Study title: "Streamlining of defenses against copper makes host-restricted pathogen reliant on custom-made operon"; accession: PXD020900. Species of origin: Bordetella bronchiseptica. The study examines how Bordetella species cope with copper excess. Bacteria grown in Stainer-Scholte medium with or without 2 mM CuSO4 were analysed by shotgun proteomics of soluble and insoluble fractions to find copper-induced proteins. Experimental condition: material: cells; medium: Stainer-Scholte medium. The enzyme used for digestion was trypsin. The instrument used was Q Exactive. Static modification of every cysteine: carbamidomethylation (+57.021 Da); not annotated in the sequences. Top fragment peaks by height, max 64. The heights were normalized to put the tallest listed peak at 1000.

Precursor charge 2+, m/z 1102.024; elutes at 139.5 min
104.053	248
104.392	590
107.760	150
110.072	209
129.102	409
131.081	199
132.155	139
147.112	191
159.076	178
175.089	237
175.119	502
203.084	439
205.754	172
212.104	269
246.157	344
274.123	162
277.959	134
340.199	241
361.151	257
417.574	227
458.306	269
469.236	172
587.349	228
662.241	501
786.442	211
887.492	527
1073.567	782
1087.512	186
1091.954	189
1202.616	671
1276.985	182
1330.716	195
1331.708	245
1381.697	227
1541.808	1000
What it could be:
* MAASADDPNKEWTQAELVAR (99%)
Modifications: none; Monoisotopic mass: 2202.0375 Da; Bond coverage: 13 of 19; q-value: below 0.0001; Source protein: Cytochrome c oxidase subunit 2 (coxB, A0ABR4RLP0); Residues: 293-312; Measured neutral mass: 2202.033 Da
Ion assignments: 175.119 is y_1, 246.157 is y_2, 458.306 is y_4, 587.349 is y_5, 786.442 is y_7, 887.492 is y_8, 1073.567 is y_9, 1202.616 is y_10, 1330.716 is y_11, 1541.808 is y_13, 203.084 is b_2, 274.123 is b_3, 361.151 is b_4, 662.241 is b_7, 175.089 is a_2, 131.081 is internal AS-CO, 159.076 is internal AS, 212.104 is internal PN, 340.199 is internal PNK, 469.236 is internal PNKE, 104.053 is imm M, 1331.708 is y_11 13C